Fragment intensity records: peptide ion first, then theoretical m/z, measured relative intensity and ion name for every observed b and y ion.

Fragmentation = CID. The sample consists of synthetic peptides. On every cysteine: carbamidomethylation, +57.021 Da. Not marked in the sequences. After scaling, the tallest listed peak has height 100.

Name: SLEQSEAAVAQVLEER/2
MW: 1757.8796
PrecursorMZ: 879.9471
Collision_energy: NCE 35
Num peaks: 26
304.162 8 y2
433.204 27 y3
458.225 3 b4
545.257 3 b5
546.288 26 y4
645.357 21 y5
674.299 6 b6
715.368 7 y13(2+)
745.336 10 b7
773.415 37 y6
779.889 9 y14(2+)
816.373 19 b8
844.452 100 y7
915.442 32 b9
943.521 47 y8
986.479 18 b10
1014.558 36 y9
1085.595 30 y10
1114.537 9 b11
1213.606 19 b12
1214.638 19 y11
1301.670 13 y12
1326.690 28 b13
1429.728 2 y13
1455.733 8 b14
1584.775 4 b15

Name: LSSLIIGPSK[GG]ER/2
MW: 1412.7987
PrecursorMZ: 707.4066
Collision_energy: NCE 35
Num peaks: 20
288.155 2 b3
304.162 2 y2
401.239 9 b4
450.749 2 y7(2+)
507.291 2 y8(2+)
514.324 27 b5
546.299 4 y3
563.833 2 y9(2+)
607.349 5 y10(2+)
627.408 18 b6
633.331 1 y4
650.865 6 y11(2+)
684.429 11 b7
730.384 45 y5
787.406 100 y6
868.514 3 b9
900.490 62 y7
1013.574 11 y8
1110.652 3 b10
1239.694 1 b11

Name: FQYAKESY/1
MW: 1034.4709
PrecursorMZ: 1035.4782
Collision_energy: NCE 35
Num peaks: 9
439.198 23 b3
510.235 29 b4
526.251 29 y4
597.288 19 y5
638.330 16 b5
760.351 38 y6
767.372 100 b6
854.404 67 b7
888.410 2 y7

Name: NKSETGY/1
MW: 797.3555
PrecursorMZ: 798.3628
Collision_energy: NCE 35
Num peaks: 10
239.103 3 y2
243.145 27 b2
330.177 24 b3
340.150 35 y3
459.220 79 b4
469.193 9 y4
556.225 37 y5
560.267 100 b5
617.289 96 b6
684.320 46 y6

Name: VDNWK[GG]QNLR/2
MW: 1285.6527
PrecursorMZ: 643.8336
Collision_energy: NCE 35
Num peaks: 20
215.103 3 b2
288.203 13 y2
329.146 10 b3
386.725 3 y5(2+)
402.246 32 y3
443.214 3 b6(2+)
479.764 30 y6(2+)
500.236 6 b7(2+)
515.225 22 b4
530.305 83 y4
536.786 100 y7(2+)
556.778 7 b8(2+)
594.299 34 y8(2+)
757.363 30 b5
772.442 58 y5
885.421 9 b6
958.522 17 y6
999.464 5 b7
1072.565 6 y7
1112.548 13 b8

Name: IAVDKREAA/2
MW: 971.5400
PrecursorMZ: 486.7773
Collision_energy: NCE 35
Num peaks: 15
185.128 25 b2
284.197 4 b3
287.669 24 y5(2+)
345.182 8 y6(2+)
394.717 100 y7(2+)
399.224 16 b4
406.735 7 b7(2+)
430.235 100 y8(2+)
442.253 16 b8(2+)
446.236 13 y4
574.331 47 y5
683.420 2 b6
689.358 44 y6
788.426 35 y7
859.463 6 y8